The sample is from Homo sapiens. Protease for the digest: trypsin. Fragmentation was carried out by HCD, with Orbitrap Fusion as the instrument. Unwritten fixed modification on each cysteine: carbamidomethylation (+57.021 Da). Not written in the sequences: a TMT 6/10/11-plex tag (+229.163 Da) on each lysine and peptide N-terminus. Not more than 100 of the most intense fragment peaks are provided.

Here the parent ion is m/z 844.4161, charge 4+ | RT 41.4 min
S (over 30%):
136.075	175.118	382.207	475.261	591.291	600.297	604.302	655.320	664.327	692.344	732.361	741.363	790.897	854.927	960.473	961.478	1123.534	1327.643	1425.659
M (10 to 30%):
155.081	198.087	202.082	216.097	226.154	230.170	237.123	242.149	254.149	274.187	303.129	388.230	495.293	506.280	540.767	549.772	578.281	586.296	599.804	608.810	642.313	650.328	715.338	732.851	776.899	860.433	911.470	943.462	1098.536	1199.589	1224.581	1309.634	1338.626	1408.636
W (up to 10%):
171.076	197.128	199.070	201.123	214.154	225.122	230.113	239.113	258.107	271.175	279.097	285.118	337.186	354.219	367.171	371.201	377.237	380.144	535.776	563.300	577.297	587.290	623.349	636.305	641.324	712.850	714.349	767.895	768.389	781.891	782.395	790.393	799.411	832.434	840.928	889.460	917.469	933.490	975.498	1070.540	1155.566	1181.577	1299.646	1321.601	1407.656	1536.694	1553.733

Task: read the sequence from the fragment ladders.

Precursor neutral mass is 3373.635 Da (m/z 844.4161, charge state 4+).

y ions: C-terminus first, starting mass water plus a proton (19.018):
y1 175.118: +156.100 = R
y2 274.187: +99.069 = V
y3 388.230: +114.043 = N
y4 475.261: +87.031 = S
y5 604.302: +129.041 = E
y6 732.361: +128.059 = Q
y8 960.473: +228.112 = a gap that may be D + L/I, or E + V, or M + P (this step gives no order)
y9 1123.534: +163.061 = Y
y10 1224.581: +101.047 = T
y11 1338.626: +114.045 = N
y12 1425.659: +87.033 = S
Mass difference, last y ion to MH+: 1948.98 = an unread stretch

We read the b series from the N-terminus, starting from a proton (1.007):
b1 377.237: +376.230 = F with the terminal +229.16
b2 506.280: +129.043 = E
b3 563.300: +57.020 = G
b4 692.344: +129.044 = E
b6 860.433: +168.089 = a gap that may be A + P (this step gives no order)
b7 961.478: +101.045 = T
b8 1098.536: +137.058 = H
b9 1199.589: +101.053 = T
b10 1327.643: +128.054 = Q

From b 1327.643, y 1425.659 and the neutral mass: 622.35 = an unread stretch

From these steps alone: FEGE[168.089]THTQ[622.35]SNTY[228.112]QESNVR.

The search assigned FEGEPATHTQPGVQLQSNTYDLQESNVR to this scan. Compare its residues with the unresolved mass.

PA accounts for the 168.089 gap (calc. 168.090).
PGVQLQ accounts for the 622.35 gap (calc. 622.344).
DL accounts for the 228.112 gap (calc. 228.111).
The whole peptide comes to 3373.638 Da, against 3373.635 measured.

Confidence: firm
Peak annotations: 136.08 = imm. Y | 155.08 = int. PG | 175.12 = y1 | 198.09 = int. QS-H2O | 202.08 = int. SN | 214.15 = int. QL-CO | 216.10 = int. QS | 230.11 = int. TQ | 230.17 = tag ion | 239.11 = int. TH | 242.15 = int. QL | 254.15 = int. PGV | 258.11 = int. QE | 274.19 = y2 | 279.10 = int. YD | 285.12 = int. SNT-H2O | 303.13 = int. SNT | 367.17 = int. HTQ | 371.20 = y3-NH3 | 377.24 = b1 | 380.14 = int. TYD | 382.21 = int. QPGV | 388.23 = y3 | 475.26 = y4 | 495.29 = int. PGVQL | 506.28 = b2 | 540.77 = b8-H2O^2+ | 549.77 = b8^2+ | 563.30 = b3 | 586.30 = y5-H2O | 591.29 = b9-H2O^2+ | 600.30 = b9^2+ | 604.30 = y5 | 623.35 = int. PGVQLQ | 636.31 = int. PATHTQ | 655.32 = b10-H2O^2+ | 664.33 = b10^2+ | 692.34 = b4 | 712.85 = b11^2+ | 714.35 = y6-H2O | 715.34 = y6-NH3 | 732.36 = y6 | 732.85 = b12-NH3^2+ | 741.36 = b12^2+ | 781.89 = b13-H2O^2+ | 782.40 = b13-H2O^2+ M+1 | 790.90 = b13^2+ | 832.43 = a6 | 854.93 = b14^2+ | 860.43 = b6 | 911.47 = b15^2+ | 933.49 = a7 | 943.46 = b7-H2O | 960.47 = y8 | 961.48 = b7 | 975.50 = b16^2+ | 1070.54 = a8 | 1098.54 = b8 | 1123.53 = y9 | 1181.58 = b9-H2O | 1199.59 = b9 | 1224.58 = y10 | 1299.65 = a10 | 1309.63 = b10-H2O | 1321.60 = y11-NH3 | 1327.64 = b10 | 1338.63 = y11 | 1408.64 = y12-NH3 | 1425.66 = y12 | 1536.69 = y13-NH3